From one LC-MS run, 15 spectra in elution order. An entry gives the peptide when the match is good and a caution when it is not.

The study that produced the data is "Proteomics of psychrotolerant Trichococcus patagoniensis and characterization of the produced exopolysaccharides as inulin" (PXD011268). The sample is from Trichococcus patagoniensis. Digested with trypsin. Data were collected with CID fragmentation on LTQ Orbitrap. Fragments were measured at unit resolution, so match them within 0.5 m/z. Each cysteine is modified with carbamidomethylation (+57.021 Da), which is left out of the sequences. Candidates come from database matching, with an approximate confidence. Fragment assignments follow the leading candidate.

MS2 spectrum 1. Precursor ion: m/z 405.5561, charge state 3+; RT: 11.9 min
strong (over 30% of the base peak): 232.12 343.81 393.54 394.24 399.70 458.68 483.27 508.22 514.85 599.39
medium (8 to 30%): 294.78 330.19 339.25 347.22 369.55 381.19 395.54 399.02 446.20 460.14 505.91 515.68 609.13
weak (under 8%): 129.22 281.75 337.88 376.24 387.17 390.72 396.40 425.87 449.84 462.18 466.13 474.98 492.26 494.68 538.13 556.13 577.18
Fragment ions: 232.12 y2; 347.22 y3; 460.14 y4; 294.78 y5(2+); 394.24 y7(2+); 458.68 y8(2+); 508.22 y9(2+); 339.25 y9(3+); 556.13 b5; 492.26 b9(2+); 483.27 b9-H2O(2+); 330.19 y6(2+) or y3-NH3; 399.70 parent-H2O(3+)
Rank 1: QAVEQAKLDGR, 99%
PTMs: none; Chemical formula: C50H87N17O18; Bonds covered: 8 of 10

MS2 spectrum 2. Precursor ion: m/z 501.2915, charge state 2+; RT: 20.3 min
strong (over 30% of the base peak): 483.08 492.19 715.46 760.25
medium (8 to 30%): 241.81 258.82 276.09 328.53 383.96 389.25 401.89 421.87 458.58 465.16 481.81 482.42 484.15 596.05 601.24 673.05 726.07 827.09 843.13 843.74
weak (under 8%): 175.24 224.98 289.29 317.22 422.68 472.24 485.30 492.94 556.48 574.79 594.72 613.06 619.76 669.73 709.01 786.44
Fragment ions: 175.24 y1; 276.09 y2; 389.25 y3; 601.24 y5; 715.46 y6; 786.44 y7; 613.06 b7; 726.07 b8; 383.96 b5-NH3; 483.08 b6-NH3; 596.05 b7-NH3; 472.24 a6; 492.19 parent-H2O(2+)
Rank 1: SAGANVILTR, 99%
PTMs: none; Chemical formula: C42H76N14O14; Bonds covered: 6 of 9

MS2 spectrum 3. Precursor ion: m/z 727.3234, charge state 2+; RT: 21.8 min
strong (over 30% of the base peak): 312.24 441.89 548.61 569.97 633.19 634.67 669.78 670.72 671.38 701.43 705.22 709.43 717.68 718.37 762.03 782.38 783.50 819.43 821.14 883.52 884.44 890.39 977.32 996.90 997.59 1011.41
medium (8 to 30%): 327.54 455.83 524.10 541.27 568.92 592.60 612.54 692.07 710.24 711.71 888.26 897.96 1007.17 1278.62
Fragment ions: 633.19 y6; 819.43 y7; 890.39 y8; 977.32 y9; 821.14 b7; 1007.17 b9; 718.37 parent-H2O(2+)
Rank 1: SFNQSAWGEENGK, 90%
PTMs: none; Chemical formula: C62H88N18O23; Bonds covered: 5 of 12

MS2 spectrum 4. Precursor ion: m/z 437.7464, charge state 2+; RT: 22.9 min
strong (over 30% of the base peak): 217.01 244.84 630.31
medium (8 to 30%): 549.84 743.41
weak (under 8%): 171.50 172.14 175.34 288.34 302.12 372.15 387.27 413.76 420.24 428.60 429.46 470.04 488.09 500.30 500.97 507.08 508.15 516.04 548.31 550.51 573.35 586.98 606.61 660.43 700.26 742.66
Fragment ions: 387.27 y3; 573.35 y5; 630.31 y6; 743.41 y7; 244.84 b2; 302.12 b3; 488.09 b5; 217.01 a2; 428.60 parent-H2O(2+)
Rank 1: MLGGEVIR, 99%
PTMs: none; Chemical formula: C37H67N11O11S; Bonds covered: 4 of 7

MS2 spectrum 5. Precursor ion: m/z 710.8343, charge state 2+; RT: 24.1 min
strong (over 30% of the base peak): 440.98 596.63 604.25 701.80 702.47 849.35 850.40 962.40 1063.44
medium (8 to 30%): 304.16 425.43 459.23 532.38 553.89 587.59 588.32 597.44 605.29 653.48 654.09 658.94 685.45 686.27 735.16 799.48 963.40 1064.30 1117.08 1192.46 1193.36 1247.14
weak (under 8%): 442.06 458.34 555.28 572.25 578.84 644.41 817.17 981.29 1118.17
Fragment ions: 304.16 y2; 440.98 y3; 604.25 y4; 735.16 y5; 849.35 y6; 425.43 y6(2+); 962.40 y7; 1063.44 y8; 532.38 y8(2+); 1192.46 y9; 596.63 y9(2+); 653.48 y10(2+); 459.23 b4; 572.25 b5; 686.27 b6; 817.17 b7; 644.41 y10-H2O(2+); 555.28 b5-NH3; 701.80 parent-H2O(2+); 442.06 y3 13C; 605.29 y4 13C; 850.40 y6 13C; 1064.30 y8 13C
Rank 1: DIETINMYHER, 99%
PTMs: none; Chemical formula: C60H93N17O21S; Bonds covered: 9 of 10

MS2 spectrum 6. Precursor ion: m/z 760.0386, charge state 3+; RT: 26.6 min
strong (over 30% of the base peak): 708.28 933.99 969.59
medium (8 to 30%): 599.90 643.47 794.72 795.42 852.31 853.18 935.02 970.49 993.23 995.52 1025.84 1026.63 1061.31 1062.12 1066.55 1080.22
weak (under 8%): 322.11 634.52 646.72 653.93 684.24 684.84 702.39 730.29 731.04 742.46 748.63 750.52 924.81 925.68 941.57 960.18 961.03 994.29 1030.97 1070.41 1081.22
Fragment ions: 993.23 y9; 794.72 y14(2+); 852.31 y15(2+); 933.99 y16(2+); 969.59 y17(2+); 1025.84 y18(2+); 1061.31 y19(2+); 708.28 y19(3+); 1070.41 b10; 599.90 b11(2+); 643.47 b12(2+); 995.52 b18(2+); 1030.97 b19(2+); 1066.55 b20(2+); 742.46 y13-H2O(2+); 994.29 y9 13C
Rank 1: GVAIAYDSRHQSPEFAMEAAK, 99%
PTMs: none; Chemical formula: C99H152N28O32S; Bonds covered: 12 of 20

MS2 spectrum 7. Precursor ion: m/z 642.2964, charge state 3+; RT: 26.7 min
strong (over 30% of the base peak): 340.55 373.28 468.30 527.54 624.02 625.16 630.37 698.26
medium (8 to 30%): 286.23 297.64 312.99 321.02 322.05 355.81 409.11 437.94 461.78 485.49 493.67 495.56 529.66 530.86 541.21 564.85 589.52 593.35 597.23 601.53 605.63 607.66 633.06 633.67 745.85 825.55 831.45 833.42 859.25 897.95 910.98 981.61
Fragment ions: 601.53 y5; 825.55 y15(2+); 605.63 b12(2+); 698.26 b14(2+); 286.23 y2-H2O
Rank 1: GFAEASNYAAIDNAPEER, 60%

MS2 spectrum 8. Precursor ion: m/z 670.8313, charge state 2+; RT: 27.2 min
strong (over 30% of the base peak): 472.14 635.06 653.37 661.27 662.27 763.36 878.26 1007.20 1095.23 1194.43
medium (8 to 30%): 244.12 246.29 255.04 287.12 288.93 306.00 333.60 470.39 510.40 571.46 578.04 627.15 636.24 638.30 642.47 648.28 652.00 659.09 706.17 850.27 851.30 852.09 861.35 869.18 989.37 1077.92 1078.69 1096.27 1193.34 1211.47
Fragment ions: 472.14 y4; 635.06 y5; 763.36 y6; 878.26 y7; 1007.20 y8; 578.04 b4; 706.17 b5; 869.18 b6; 1095.23 b8; 1194.43 b9; 861.35 y7-NH3; 989.37 y8-H2O; 306.00 a2; 636.24 y5 13C; 1096.27 b8 13C
Rank 1: WFEDKYPEVK, 99%
PTMs: none; Chemical formula: C65H89N13O18; Bonds covered: 7 of 9

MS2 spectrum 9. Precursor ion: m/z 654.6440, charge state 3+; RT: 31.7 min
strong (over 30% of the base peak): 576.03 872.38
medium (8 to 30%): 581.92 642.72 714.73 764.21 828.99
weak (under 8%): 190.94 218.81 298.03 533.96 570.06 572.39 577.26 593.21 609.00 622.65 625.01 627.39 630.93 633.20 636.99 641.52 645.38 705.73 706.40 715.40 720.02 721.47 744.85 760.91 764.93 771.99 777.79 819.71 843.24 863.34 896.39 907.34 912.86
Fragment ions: 714.73 y11(2+); 764.21 y12(2+); 828.99 y13(2+); 872.38 y14(2+); 581.92 y14(3+); 642.72 y10-NH3(2+); 576.03 y14-H2O(3+)
Rank 1: AFSEVQM[Oxidation]SGLWDEYKR, 90%
PTMs: oxidation on M7; Chemical formula: C87H128N22O28S; Bonds covered: 4 of 15

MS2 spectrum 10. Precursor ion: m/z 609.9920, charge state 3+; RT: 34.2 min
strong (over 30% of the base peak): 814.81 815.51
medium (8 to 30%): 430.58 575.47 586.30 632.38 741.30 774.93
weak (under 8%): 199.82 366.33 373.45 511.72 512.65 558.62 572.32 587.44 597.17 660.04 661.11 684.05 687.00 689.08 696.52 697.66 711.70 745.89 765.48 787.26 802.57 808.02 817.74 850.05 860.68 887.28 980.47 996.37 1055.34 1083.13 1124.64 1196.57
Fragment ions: 632.38 y5; 373.45 y6(2+); 860.68 y7; 430.58 y7(2+); 1124.64 y9; 684.05 y11(2+); 741.30 y12(2+); 814.81 y13(2+); 586.30 y14(3+); 1196.57 b10
Rank 1: AKFDEITYDLVERTK, 99%
PTMs: none; Chemical formula: C82H130N20O27; Bonds covered: 8 of 14

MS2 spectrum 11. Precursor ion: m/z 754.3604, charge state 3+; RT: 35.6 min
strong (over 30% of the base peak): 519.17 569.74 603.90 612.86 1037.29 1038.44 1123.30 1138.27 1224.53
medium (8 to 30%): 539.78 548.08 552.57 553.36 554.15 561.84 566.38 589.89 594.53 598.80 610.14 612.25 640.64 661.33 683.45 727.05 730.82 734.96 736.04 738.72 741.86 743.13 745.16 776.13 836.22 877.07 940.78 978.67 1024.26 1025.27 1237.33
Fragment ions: 1037.29 y8; 519.17 y8(2+); 1138.27 y9; 569.74 y9(2+); 1237.33 y10; 743.13 y12(2+); 836.22 y14(2+); 730.82 y19(3+); 776.13 b8; 877.07 b9; 1024.26 b10; 1123.30 b11; 1224.53 b12; 612.86 b12(2+); 661.33 b13(2+); 548.08 y4-H2O; 610.14 y10-H2O(2+); 1025.27 b10 13C; 1038.44 y8 13C
Rank 1: AGKEGM[Oxidation]SVTFVTPNEMDYLR, 90%
PTMs: oxidation on M6; Chemical formula: C97H153N25O33S2; Bonds covered: 8 of 19

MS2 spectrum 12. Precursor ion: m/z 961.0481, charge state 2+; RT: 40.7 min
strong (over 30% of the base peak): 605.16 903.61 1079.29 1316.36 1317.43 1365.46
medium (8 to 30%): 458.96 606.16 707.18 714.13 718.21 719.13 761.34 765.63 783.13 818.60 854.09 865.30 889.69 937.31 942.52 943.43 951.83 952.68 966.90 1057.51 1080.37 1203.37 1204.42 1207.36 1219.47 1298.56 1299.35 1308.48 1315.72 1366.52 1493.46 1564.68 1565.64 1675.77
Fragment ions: 605.16 y5; 718.21 y6; 865.30 y7; 1079.29 y9; 1207.36 y10; 1308.48 y11; 1365.46 y12; 1493.46 y13; 1564.68 y14; 818.60 y15(2+); 854.09 y16(2+); 903.61 y17(2+); 714.13 b8; 1203.37 b12; 1316.36 b13; 707.18 b14(2+); 1675.77 b16; 937.31 b10-H2O; 1298.56 b13-H2O; 951.83 parent-H2O(2+); 606.16 y5 13C; 1080.37 y9 13C; 1204.42 b12 13C; 1317.43 b13 13C; 1366.52 y12 13C; 1565.64 y14 13C
Rank 1: DVAAAQGTKLTFLPYVVK, 99%
PTMs: none; Chemical formula: C90H145N21O25; Bonds covered: 14 of 17

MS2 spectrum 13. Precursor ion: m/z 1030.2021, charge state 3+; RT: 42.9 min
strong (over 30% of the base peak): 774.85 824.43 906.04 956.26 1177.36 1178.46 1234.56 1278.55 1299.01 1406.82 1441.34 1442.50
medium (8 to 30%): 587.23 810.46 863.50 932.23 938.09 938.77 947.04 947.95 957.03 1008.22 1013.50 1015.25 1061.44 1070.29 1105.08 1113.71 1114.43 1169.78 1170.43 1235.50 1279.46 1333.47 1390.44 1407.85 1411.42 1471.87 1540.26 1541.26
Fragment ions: 1177.36 y10; 1278.55 y11; 1441.34 y12; 1013.50 y17(2+); 1070.29 y18(2+); 1113.71 y19(2+); 1170.43 y20(2+); 1234.56 y21(2+); 1299.01 y22(2+); 1406.82 y24(2+); 938.09 y24(3+); 863.50 b7; 1411.42 b12; 774.85 b13(2+); 824.43 b14(2+); 906.04 b15(2+); 956.26 b16(2+); 1333.47 b23(2+); 1390.44 b24(2+); 1471.87 b25(2+); 932.23 b8-H2O or y24-H2O(3+); 1178.46 y10 13C; 1279.46 y11 13C; 1442.50 y12 13C
Rank 1: YITDKEISLGYQHVYTPIMANVELYK, 99%
PTMs: none; Chemical formula: C143H218N32O42S; Bonds covered: 15 of 25

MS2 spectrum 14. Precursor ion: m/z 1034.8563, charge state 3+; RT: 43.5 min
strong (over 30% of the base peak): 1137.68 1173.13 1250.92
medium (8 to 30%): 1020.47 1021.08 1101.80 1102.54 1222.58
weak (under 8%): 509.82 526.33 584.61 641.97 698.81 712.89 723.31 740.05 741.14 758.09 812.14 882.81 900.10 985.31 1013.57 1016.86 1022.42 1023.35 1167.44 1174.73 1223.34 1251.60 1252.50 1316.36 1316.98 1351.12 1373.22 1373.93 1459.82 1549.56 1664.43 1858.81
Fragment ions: 1101.80 y20(2+); 1137.68 y21(2+); 1173.13 y22(2+); 1222.58 y23(2+); 1250.92 y24(2+); 1316.98 y25(2+); 1373.93 y26(2+); 1459.82 y28(2+); 1020.47 y19(2+) or y9-NH3
Rank 1: ALGDNMGVAAYPTIDFGSGEVQM[Oxidation]KAFLGVK, 90%
PTMs: oxidation on M23; Chemical formula: C138H216N34O43S2; Bonds covered: 8 of 29

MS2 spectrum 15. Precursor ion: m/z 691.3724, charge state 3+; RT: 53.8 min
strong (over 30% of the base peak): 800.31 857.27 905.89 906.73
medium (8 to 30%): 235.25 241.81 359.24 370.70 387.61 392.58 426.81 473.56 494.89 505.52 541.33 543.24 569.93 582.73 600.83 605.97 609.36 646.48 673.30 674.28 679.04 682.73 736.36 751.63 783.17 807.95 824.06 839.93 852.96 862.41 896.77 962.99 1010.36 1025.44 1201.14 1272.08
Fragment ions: 359.24 y3; 857.27 y16(2+); 905.89 y17(2+); 736.36 b14(2+); 906.73 b17(2+); 235.25 a2; 800.31 y7 or y15(2+)
Rank 1: DFPILNASIDDAAQEIVLK, 90%
PTMs: none; Chemical formula: C93H150N22O31; Bonds covered: 5 of 18